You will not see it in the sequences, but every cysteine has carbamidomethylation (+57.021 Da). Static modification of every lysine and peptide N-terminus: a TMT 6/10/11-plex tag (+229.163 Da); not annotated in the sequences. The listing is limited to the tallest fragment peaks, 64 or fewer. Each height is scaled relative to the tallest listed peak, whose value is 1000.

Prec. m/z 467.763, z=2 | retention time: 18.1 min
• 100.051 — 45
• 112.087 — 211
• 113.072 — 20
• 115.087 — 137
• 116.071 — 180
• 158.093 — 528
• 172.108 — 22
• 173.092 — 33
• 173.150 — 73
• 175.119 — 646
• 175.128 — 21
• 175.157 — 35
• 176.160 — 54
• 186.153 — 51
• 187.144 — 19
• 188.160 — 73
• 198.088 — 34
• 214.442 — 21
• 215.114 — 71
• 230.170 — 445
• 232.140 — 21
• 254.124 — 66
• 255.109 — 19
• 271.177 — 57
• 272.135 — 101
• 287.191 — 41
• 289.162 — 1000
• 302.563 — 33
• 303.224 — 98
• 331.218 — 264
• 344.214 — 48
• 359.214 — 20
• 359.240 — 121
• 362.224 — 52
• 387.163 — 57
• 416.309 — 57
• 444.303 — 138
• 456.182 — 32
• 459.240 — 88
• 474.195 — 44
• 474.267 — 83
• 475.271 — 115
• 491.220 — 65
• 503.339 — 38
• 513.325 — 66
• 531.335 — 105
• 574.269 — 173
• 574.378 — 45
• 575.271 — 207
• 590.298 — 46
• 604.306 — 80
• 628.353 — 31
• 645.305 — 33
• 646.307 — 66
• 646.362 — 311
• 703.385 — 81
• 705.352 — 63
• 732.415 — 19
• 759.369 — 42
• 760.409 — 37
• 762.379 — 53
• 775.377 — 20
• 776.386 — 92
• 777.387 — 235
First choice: TLSDGGR
Estimated probability: 99%
Mods: only the fixed ones | Explained intensity: 63% | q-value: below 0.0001 | Source protein: Obscurin (Obscn, A2AAJ9) | Taxon: Mus musculus | Order not shown by the fragments: none
Fragment matches: 112.087 [immonium R-NH3]; 158.093 [y1-NH3]; 175.119 [y1]; 215.114 [y2-NH3]; 230.170 [tag ion]; 232.140 [y2]; 272.135 [y3-NH3]; 289.162 [y3]; 303.224 [a1]; 331.218 [b1]; 387.163 [y4-NH3]; 416.309 [a2]; 444.303 [b2]; 474.195 [y5-NH3]; 491.220 [y5]; 503.339 [a3]; 513.325 [b3-H2O]; 531.335 [b3]; 604.306 [y6]; 628.353 [b4-H2O]; 646.362 [b4]; 703.385 [b5]; 732.415 [a6]; 760.409 [b6]

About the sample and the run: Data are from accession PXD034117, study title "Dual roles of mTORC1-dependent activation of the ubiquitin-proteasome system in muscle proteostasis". Sample source (organism): Mus musculus. Sample conditions: material: skeletal muscle. The digestion used trypsin. Spectra from Q Exactive HF.